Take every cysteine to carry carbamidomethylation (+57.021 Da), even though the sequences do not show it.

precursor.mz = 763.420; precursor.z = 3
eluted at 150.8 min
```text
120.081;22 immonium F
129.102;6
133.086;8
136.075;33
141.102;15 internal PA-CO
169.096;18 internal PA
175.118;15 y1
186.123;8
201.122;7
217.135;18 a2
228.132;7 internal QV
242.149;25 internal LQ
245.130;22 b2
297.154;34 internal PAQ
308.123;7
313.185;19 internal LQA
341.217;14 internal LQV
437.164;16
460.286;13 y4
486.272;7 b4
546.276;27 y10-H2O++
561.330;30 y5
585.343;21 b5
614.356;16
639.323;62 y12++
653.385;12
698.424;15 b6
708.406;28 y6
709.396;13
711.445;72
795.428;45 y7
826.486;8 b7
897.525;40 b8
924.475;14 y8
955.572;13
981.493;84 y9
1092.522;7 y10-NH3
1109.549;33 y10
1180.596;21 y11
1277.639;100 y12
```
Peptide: MLLQVLQALPAQGESFTTLAR selected as M+1
P(correct): 90%
Theoretical neutral mass: 2286.2406 Da | Share of listed intensity explained: 78% | Backbone bonds with an ion: 16 of 20 | Protein: DNA-directed RNA polymerase, mitochondrial (POLRMT, O00411) | Observed mass: 2287.238 Da (M+1 peak)

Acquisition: The sample analysed here came from Homo sapiens. Sample details: run type: fraction series; strain: HEK293; material: cells; dose: 1 mg peptide; fraction: 03. enzyme=trypsin. Note that fragmentation was by HCD.